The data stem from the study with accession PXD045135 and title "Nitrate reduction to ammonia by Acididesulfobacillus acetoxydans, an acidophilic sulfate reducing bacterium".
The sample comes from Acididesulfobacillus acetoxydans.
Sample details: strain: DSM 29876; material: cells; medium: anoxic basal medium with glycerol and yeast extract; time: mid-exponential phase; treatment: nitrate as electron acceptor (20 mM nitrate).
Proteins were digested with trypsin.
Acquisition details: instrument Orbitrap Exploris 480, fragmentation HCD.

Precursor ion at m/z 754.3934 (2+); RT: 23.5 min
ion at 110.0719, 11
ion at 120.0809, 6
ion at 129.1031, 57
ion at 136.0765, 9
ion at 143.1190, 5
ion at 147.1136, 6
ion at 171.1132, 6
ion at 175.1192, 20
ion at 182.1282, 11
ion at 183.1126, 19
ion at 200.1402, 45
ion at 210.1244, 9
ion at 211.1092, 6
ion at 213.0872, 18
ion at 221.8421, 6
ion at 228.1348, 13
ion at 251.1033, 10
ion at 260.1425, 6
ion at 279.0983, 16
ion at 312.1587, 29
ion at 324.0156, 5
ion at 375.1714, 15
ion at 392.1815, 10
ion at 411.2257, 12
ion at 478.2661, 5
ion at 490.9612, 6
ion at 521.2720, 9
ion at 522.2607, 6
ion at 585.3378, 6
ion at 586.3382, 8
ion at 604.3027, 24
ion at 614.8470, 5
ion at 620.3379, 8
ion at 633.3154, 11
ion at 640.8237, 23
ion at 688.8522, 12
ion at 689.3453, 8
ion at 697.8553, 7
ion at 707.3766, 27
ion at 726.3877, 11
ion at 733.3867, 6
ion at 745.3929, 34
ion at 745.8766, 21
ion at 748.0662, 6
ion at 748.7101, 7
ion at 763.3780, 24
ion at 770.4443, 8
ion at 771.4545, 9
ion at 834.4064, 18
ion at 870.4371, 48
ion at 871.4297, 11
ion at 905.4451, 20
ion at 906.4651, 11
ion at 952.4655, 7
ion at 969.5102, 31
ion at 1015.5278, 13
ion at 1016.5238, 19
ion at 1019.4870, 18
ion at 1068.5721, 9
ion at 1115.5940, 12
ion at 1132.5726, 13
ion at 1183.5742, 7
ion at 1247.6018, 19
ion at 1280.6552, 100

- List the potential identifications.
  QVPDVVYSVSATSR, almost certain, 99%

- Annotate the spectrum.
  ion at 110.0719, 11 ?
ion at 120.0809, 6 ?
ion at 129.1031, 57 ?
ion at 136.0765, 9 imm(Y)
ion at 143.1190, 5 ?
ion at 147.1136, 6 ?
ion at 171.1132, 6 ?
ion at 175.1192, 20 y(1)
ion at 182.1282, 11 ?
ion at 183.1126, 19 ?
ion at 200.1402, 45 a(2)
ion at 210.1244, 9 b(2)-H2O
ion at 211.1092, 6 b(2)-NH3
ion at 213.0872, 18 internal PD
ion at 221.8421, 6 ?
ion at 228.1348, 13 b(2)
ion at 251.1033, 10 internal YS
ion at 260.1425, 6 ?
ion at 279.0983, 16 ?
ion at 312.1587, 29 internal VPD
ion at 324.0156, 5 ?
ion at 375.1714, 15 ?
ion at 392.1815, 10 ?
ion at 411.2257, 12 internal VPDV
ion at 478.2661, 5 ?
ion at 490.9612, 6 ?
ion at 521.2720, 9 y(5)
ion at 522.2607, 6 b(5)-NH3
ion at 585.3378, 6 ?
ion at 586.3382, 8 ?
ion at 604.3027, 24 ?
ion at 614.8470, 5 ?
ion at 620.3379, 8 y(6)
ion at 633.3154, 11 ?
ion at 640.8237, 23 y(12)++
ion at 688.8522, 12 ?
ion at 689.3453, 8 ?
ion at 697.8553, 7 ?
ion at 707.3766, 27 y(7)
ion at 726.3877, 11 ?
ion at 733.3867, 6 ?
ion at 745.3929, 34 precursor-H2O++
ion at 745.8766, 21 precursor-NH3++
ion at 748.0662, 6 ?
ion at 748.7101, 7 ?
ion at 763.3780, 24 ?
ion at 770.4443, 8 ?
ion at 771.4545, 9 ?
ion at 834.4064, 18 ?
ion at 870.4371, 48 y(8)
ion at 871.4297, 11 b(8)-NH3
ion at 905.4451, 20 ?
ion at 906.4651, 11 ?
ion at 952.4655, 7 y(9)-NH3
ion at 969.5102, 31 y(9)
ion at 1015.5278, 13 ?
ion at 1016.5238, 19 ?
ion at 1019.4870, 18 ?
ion at 1068.5721, 9 y(10)
ion at 1115.5940, 12 ?
ion at 1132.5726, 13 ?
ion at 1183.5742, 7 ?
ion at 1247.6018, 19 ?
ion at 1280.6552, 100 y(12)

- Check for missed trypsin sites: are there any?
  Missed cleavages: none.